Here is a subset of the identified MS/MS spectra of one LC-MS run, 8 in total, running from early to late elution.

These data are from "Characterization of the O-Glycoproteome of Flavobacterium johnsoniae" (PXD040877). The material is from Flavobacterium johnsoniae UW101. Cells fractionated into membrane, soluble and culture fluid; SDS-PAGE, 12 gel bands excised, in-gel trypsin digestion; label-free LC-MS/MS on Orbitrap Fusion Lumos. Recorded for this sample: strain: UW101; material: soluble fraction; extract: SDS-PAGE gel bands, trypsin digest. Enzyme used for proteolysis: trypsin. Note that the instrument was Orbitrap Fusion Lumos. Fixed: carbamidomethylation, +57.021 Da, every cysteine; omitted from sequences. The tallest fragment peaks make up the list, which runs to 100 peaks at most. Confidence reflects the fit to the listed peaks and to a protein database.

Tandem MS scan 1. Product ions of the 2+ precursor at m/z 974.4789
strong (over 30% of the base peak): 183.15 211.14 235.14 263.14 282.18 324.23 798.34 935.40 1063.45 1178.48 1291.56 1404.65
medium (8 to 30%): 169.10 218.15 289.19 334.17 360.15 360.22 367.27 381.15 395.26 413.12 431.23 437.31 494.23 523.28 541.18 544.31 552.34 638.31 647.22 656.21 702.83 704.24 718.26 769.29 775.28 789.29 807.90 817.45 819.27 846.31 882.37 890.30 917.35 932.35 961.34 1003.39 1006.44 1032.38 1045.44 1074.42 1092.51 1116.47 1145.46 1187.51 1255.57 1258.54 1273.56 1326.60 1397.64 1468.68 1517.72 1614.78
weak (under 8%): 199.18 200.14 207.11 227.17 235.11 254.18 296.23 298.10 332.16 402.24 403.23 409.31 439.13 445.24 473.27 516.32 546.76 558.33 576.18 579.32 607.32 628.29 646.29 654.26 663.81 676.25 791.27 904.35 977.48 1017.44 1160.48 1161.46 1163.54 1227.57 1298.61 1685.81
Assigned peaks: 218.15: y2 +AK, 289.19: y3 +A, 360.22: y4 +A, 523.28: y5 +Y, 638.31: y6 +D, 798.34: y7 +C, 935.40: y8 +H, 1006.44: y9 +A, 1063.45: y10 +G, 1178.48: y11 +D, 1291.56: y12 +L, 646.29: y12++, 1404.65: y13 +I, 702.83: y13++, 1517.72: y14 +I, 1614.78: y15 +P, 807.90: y15++, 1685.81: y16 +A, 263.14: b2 +VY, 334.17: b3 +A, 431.23: b4 +P, 544.31: b5 +I, 200.14: y2-H2O, 1160.48: y11-H2O, 1161.46: y11-NH3, 1273.56: y12-H2O, 235.14: a2, 403.23: a4, 516.32: a5, 169.10: int. AP, 183.15: int. PI-CO, 199.18: int. II-CO, 207.11: int. YA-CO, 211.14: int. PI, 227.17: int. II, 235.11: int. YA, 282.18: int. API, 298.10: int. HC, 324.23: int. PII, 332.16: int. YAP, 381.15: int. DGAH, 395.26: int. APII, 413.12: int. HCD, 437.31: int. PIIL, 439.13: int. CDY, 445.24: int. YAPI, 552.34: int. PIILD, 576.18: int. HCDY
Putative peptide: VYAPIILDGAHCDYAAAK
Probability: 99%
Share of listed intensity explained: 66% | Protein match: Candidate N-acetylglucosamine-6-phosphate deacetylase Carbohydrate esterase family 9 (Fjoh_3974, A5FCT2) | Taxon: Flavobacterium johnsoniae | Measured neutral mass: 1946.943 Da

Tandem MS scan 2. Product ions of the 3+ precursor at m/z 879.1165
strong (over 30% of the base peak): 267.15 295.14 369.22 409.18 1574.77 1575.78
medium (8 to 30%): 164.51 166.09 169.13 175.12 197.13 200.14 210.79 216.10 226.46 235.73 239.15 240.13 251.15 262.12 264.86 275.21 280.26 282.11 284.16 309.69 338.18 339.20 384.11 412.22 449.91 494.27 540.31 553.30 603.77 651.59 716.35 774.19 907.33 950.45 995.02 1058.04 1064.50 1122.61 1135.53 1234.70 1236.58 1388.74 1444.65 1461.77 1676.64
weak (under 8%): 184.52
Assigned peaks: 275.21: y2 +KK, 553.30: y4 +YD, 716.35: y5 +Y, 950.45: y7 +SF, 1064.50: y8 +N, 1135.53: y9 +A, 1236.58: y10 +T, 1574.77: y13 +PIQ, 295.14: b2 +FF, 409.18: b3 +N, 267.15: a2, 284.16: int. PVS, 339.20: int. PIQ, 412.22: int. PVSQ, 540.31: int. PVSQK, 1575.78: y13 13C
Putative peptide: FFNLPVSQKPIQTANSFYYDKK
Probability: 90%
Share of listed intensity explained: 47% | Protein match: Uncharacterized protein (Fjoh_0865, A5FLM0) | Taxon: Flavobacterium johnsoniae | Measured neutral mass: 2634.328 Da

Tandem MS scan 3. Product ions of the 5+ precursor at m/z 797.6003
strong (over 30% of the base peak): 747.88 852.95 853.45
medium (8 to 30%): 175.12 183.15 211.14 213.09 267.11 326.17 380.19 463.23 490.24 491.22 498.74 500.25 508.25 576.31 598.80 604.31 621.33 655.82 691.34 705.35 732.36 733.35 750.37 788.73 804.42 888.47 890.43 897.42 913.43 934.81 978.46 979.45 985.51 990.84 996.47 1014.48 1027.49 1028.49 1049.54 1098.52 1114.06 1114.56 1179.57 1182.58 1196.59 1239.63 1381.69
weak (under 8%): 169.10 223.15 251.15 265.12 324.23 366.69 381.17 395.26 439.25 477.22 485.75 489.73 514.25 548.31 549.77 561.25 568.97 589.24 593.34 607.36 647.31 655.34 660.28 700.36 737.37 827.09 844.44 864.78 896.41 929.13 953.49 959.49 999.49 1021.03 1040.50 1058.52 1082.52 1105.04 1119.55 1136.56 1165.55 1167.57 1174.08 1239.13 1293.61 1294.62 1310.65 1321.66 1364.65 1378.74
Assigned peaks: 175.12: y1 +R, 607.36: y4 +YLR, 485.75: y7++ +YAE, 1196.59: y9 +PE, 598.80: y9++, 1310.65: y10 +N, 655.82: y10++, 691.34: y11++ +A, 747.88: y12++ +I, 804.42: y13++ +I, 852.95: y14++ +P, 568.97: y14+++, 888.47: y15++ +A, 985.51: y17++ +GH, 1021.03: y18++ +A, 1049.54: y19++ +G, 1114.06: y20++ +E, 788.73: y21+++ +H, 1239.13: y22++ +I, 934.81: y25+++ +PDI, 990.84: y27+++ +PA, 508.25: b4, 621.33: b5 +I, 750.37: b6 +E, 913.43: b7 +Y, 1014.48: b8 +T, 1182.58: b10 +PA, 953.49: y7-NH3, 1082.52: y8-NH3, 1179.57: y9-NH3, 1293.61: y10-NH3, 647.31: y10-NH3++, 1364.65: y11-NH3, 844.44: y14-NH3++, 1174.08: y21-NH3++, 490.24: b4-H2O, 491.22: b4-NH3, 604.31: b5-NH3, 732.36: b6-H2O, 733.35: b6-NH3, 366.69: b6-H2O++, 896.41: b7-NH3, 996.47: b8-H2O, 498.74: b8-H2O++, 1165.55: b10-NH3, 1027.49: b19-H2O++, 593.34: a5, 169.10: int. PA, 183.15: int. PI-CO, 211.14: int. PI, 213.09: int. PD, 223.15: int. HI-CO, 251.15: int. HI, 265.12: int. YT, 267.11: int. EH, 324.23: int. PII, 326.17: int. PDI, 380.19: int. LEH, 381.17: int. PAPD, 395.26: int. APII, 439.25: int. PDII, 576.31: int. PDIIH, 705.35: int. PDIIHE, 853.45: y14++ 13C, 1114.56: y20++ 13C, 1239.63: y22++ 13C, 1294.62: y10-NH3 13C
Putative peptide: QLEHIEYTPAPDIIHEGAGHAPIIANPEYAEYLRR
Probability: 99%
Share of listed intensity explained: 81% | Protein match: Aromatic amino acid hydroxylase (Fjoh_1902, A5FIM7) | Taxon: Flavobacterium johnsoniae | Measured neutral mass: 3982.965 Da

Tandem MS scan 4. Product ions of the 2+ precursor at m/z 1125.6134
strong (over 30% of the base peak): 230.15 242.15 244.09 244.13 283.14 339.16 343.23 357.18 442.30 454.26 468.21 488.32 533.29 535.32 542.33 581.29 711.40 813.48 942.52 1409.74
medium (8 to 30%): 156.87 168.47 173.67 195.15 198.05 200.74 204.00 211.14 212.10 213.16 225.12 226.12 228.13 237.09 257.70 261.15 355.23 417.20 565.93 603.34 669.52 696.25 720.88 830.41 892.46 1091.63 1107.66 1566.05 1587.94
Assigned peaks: 261.15: y2 +NK, 488.32: y4 +KV, 603.34: y5 +D, 813.48: y7 +PL, 942.52: y8 +E, 242.15: b2 +LQ, 355.23: b3 +L, 711.40: b6 +ENL, 244.13: y2-NH3, 225.12: b2-NH3, 581.29: b5-NH3, 339.16: int. LEN-H2O, 357.18: int. LEN, 454.26: int. PLDK
Putative peptide: LQLENLLQENIEPLDKVNK
Probability: 90%
Share of listed intensity explained: 39% | Protein match: Transcriptional regulator, TetR family (Fjoh_4901, A5FA63) | Taxon: Flavobacterium johnsoniae | Measured neutral mass: 2249.212 Da

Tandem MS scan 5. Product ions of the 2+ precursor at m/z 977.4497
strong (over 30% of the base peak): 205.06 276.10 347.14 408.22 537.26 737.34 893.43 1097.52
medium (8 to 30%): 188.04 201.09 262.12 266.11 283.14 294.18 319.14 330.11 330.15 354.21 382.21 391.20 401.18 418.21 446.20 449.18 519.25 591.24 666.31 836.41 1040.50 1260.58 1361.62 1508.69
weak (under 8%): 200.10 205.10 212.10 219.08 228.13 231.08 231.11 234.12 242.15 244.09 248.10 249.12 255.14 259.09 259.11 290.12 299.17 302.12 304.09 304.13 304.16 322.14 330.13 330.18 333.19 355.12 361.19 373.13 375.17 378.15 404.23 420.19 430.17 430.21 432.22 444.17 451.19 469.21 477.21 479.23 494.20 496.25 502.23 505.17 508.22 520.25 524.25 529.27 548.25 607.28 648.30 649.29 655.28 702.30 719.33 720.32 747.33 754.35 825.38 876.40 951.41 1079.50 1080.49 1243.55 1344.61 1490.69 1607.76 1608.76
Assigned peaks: 294.18: y2 +FK, 408.22: y3 +N, 537.26: y4 +E, 666.31: y5 +E, 737.34: y6 +A, 836.41: y7 +V, 893.43: y8 +G, 1040.50: y9 +F, 1097.52: y10 +G, 1260.58: y11 +Y, 1361.62: y12 +T, 1508.69: y13 +F, 1607.76: y14 +V, 205.06: b2 +GM[Oxidation], 276.10: b3 +A, 347.14: b4 +A, 446.20: b5 +V, 391.20: y3-NH3, 519.25: y4-H2O, 648.30: y5-H2O, 719.33: y6-H2O, 720.32: y6-NH3, 876.40: y8-NH3, 1079.50: y10-H2O, 1080.49: y10-NH3, 1243.55: y11-NH3, 1344.61: y12-NH3, 1490.69: y13-H2O, 212.10: b3-CH4SO, 283.14: b4-CH4SO, 382.21: b5-CH4SO, 529.27: b6-CH4SO, 248.10: a3, 319.14: a4, 418.21: a5, 201.09: int. AE, 205.10: int. GF, 219.08: int. M[Oxidation]A, 228.13: int. GVA, 231.11: int. FT-H2O, 234.12: int. NF-CO, 242.15: int. AAV, 244.09: int. EN, 249.12: int. FT, 259.09: int. EE, 262.12: int. NF, 290.12: int. M[Oxidation]AA, 304.16: int. FGV, 322.14: int. TYG, 330.13: int. AEE, 355.12: int. EEN-H2O, 361.19: int. GFGV, 373.13: int. EEN, 444.17: int. AEEN, 469.21: int. FTYG, 1608.76: y14 13C
Putative peptide: GM[Oxidation]AAVFTYGFGVAEENFK
Probability: 99%
Share of listed intensity explained: 74% | Protein match: Orotate phosphoribosyltransferase (pyrE, A5FGN8) | Taxon: Flavobacterium johnsoniae | Measured neutral mass: 1952.885 Da

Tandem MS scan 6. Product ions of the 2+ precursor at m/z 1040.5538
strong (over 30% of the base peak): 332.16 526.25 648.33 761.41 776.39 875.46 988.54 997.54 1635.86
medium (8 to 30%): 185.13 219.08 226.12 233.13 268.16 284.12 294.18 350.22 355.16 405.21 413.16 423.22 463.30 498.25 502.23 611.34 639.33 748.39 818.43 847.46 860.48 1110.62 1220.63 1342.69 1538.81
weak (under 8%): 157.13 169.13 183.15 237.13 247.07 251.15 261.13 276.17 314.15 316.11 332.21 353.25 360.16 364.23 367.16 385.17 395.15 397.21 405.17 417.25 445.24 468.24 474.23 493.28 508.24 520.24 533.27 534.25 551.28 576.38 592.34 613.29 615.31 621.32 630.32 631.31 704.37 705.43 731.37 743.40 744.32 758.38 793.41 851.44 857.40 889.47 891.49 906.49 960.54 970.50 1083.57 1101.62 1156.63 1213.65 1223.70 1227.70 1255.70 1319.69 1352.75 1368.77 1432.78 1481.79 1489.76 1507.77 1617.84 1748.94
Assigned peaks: 294.18: y2 +FK, 423.22: y3 +E, 551.28: y4 +Q, 648.33: y5 +P, 761.41: y6 +L, 860.48: y7 +V, 997.54: y8 +H, 1110.62: y9 +I, 1223.70: y10 +I, 1352.75: y11 +E, 1481.79: y12 +E, 1538.81: y13 +G, 1635.86: y14 +P, 818.43: y14++, 1748.94: y15 +L, 185.13: b2 +LA, 332.16: b3 +M[Oxidation], 445.24: b4 +L, 857.40: b8, 1083.57: b10 +II, 1220.63: b11 +H, 1319.69: b12 +V, 1432.78: b13 +L, 276.17: y2-H2O, 405.21: y3-H2O, 533.27: y4-H2O, 534.25: y4-NH3, 630.32: y5-H2O, 631.31: y5-NH3, 743.40: y6-H2O, 1617.84: y14-H2O, 268.16: b3-CH4SO, 314.15: b3-H2O, 793.41: b8-CH4SO, 906.49: b9-CH4SO, 1156.63: b11-CH4SO, 1255.70: b12-CH4SO, 1368.77: b13-CH4SO, 157.13: a2, 417.25: a4, 219.08: int. AM[Oxidation], 226.12: int. PQ, 233.13: int. M[Oxidation]L-CO, 237.13: int. HV, 251.15: int. IH, 261.13: int. M[Oxidation]L, 284.12: int. PGE, 316.11: int. GEE, 350.22: int. IHV, 355.16: int. PQE, 364.23: int. IIH, 397.21: int. LPGE, 405.17: int. QEF, 413.16: int. PGEE, 463.30: int. IIHV, 468.24: int. LPQE, 493.28: int. EIIH, 502.23: int. PQEF, 526.25: int. PGEEI, 639.33: int. PGEEII
Putative peptide: LAM[Oxidation]LPGEEIIHVLPQEFK
Probability: 99%
Share of listed intensity explained: 70% | Protein match: Cell division protein FtsA (ftsA, A5FIX0) | Taxon: Flavobacterium johnsoniae | Measured neutral mass: 2079.093 Da

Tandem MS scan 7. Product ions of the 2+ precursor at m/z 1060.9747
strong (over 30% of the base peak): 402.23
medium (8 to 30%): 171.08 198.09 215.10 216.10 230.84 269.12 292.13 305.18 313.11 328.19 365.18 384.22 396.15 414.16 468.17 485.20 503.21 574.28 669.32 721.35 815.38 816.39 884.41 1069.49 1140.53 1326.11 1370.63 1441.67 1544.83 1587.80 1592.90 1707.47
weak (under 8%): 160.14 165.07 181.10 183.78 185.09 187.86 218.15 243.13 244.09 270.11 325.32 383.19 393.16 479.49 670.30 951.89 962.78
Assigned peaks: 218.15: y2 +AK, 305.18: y3 +S, 402.23: y4 +P, 574.28: y6 +GD, 721.35: y7 +F, 884.41: y8 +Y, 1069.49: y10 +AN, 1140.53: y11 +A, 503.21: b5, 384.22: y4-H2O, 1370.63: y13-CH4SO, 1441.67: y14-CH4SO, 313.11: b3-H2O, 414.16: b4-H2O, 485.20: b5-H2O, 669.32: b7-H2O, 670.30: b7-NH3, 816.39: b8-H2O, 185.09: int. PS, 198.09: int. TN-H2O, 216.10: int. TN, 270.11: int. GDP
Putative peptide: DTNTALAFM[Oxidation]AANYFGDPSAK
Probability: 90%
Share of listed intensity explained: 57% | Protein match: UDP-N-acetylmuramoyl-L-alanyl-D-glutamate--2,6-diaminopimelate ligase (murE, A5FIX9) | Taxon: Flavobacterium johnsoniae | Measured neutral mass: 2119.935 Da

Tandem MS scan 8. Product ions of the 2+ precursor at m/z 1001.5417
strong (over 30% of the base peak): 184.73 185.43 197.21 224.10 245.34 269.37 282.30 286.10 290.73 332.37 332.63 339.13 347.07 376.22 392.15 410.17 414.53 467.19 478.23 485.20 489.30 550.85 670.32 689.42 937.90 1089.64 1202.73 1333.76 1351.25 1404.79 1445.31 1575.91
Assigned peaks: 376.22: y3 +TQK, 489.30: y4 +L, 689.42: y6 +SL, 1089.64: y10, 1202.73: y11 +L, 1333.76: y12 +M, 1404.79: y13 +A, 485.20: b6, 339.13: b4-H2O, 410.17: b5-H2O, 467.19: b6-H2O
Putative peptide: DGPSAGIAMLTSLVSLLTQK
Probability: 90%
Share of listed intensity explained: 45% | Protein match: Lon protease (lon, A5FG89) | Taxon: Flavobacterium johnsoniae | Measured neutral mass: 2001.069 Da